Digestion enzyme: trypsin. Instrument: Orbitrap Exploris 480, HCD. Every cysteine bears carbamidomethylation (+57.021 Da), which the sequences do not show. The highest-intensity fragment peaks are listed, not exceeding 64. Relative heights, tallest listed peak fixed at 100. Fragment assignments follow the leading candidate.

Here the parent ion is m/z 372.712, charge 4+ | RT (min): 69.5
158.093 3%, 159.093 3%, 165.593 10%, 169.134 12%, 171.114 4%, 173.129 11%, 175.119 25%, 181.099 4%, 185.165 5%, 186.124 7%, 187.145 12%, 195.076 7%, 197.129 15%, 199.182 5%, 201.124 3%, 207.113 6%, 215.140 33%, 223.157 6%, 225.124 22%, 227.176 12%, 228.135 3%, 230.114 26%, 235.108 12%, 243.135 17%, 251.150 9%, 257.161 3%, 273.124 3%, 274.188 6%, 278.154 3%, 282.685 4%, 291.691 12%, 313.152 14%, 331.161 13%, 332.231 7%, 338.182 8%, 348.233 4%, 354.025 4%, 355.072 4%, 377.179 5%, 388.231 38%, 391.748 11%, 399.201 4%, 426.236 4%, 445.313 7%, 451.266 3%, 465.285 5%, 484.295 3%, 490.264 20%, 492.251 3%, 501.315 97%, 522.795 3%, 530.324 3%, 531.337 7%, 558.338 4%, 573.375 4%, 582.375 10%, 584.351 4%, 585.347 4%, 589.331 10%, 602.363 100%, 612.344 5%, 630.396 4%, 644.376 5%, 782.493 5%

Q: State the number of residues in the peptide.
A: 13 residues long.

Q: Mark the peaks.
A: 223.157 y4^2+ | 230.114 b2 | 291.691 y5^2+ | 313.152 b3-H2O | 331.161 b3 | 332.231 y3 | 348.233 y6^2+ | 391.748 y7^2+ | 426.236 b4-H2O | 445.313 y4 | 465.285 y8^2+ | 522.795 y9^2+ | 582.375 y5 | 782.493 y7

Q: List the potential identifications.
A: TQTLDFSLHIGKK 99%

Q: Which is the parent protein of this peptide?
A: Niemann-Pick disease type-C2 like protein (NPC2a, Q69FX2), residues 111 to 123; it is shared, with other genes numbering 1.